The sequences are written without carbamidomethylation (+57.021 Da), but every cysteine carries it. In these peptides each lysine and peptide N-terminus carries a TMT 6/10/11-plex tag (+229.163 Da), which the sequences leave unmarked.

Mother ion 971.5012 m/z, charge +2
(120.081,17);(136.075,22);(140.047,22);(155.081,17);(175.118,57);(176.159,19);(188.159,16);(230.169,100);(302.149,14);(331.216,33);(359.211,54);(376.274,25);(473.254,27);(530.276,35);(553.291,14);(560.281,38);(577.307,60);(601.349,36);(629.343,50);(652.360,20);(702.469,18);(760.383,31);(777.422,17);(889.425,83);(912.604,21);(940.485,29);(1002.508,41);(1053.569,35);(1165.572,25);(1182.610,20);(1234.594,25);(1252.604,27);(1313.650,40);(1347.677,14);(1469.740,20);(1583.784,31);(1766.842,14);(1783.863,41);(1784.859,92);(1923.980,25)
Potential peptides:
1. ENGVMEIYSLPGFTR, 0.99
Calculated monoisotopic mass: 1940.9869 Da
Error: +0.5 ppm
Share of listed intensity explained: 75%
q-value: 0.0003
Protein's organism: Nematostella vectensis
Precursor neutral mass: 1940.988 Da
What each peak is: 230.169 [cleaved tag], 889.425 [b6], 577.307 [y5], 175.118 [y1], 359.211 [b1], 629.343 [b4], 1002.508 [b7], 1313.650 [y11], 560.281 [y5-17], 601.349 [a4], 530.276 [b3], 1053.569 [y9], 331.216 [a1], 1583.784 [y14], 760.383 [b5], 940.485 [y8], 1252.604 [b9], 473.254 [b2], 1234.594 [b9-18], 1165.572 [b8], 136.075 [Imm-Y], 1182.610 [y10], 1469.740 [y13], 777.422 [y7], 155.081 [PG internal], 120.081 [Imm-F], 302.149 [PGF internal], 1347.677 [b10-18]

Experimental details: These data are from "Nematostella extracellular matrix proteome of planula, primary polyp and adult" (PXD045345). Sample from Nematostella vectensis. The sample: material: decellularized mesoglea (extracellular matrix). The peptides result from digestion with trypsin. The experiment used Q Exactive as its mass spectrometer.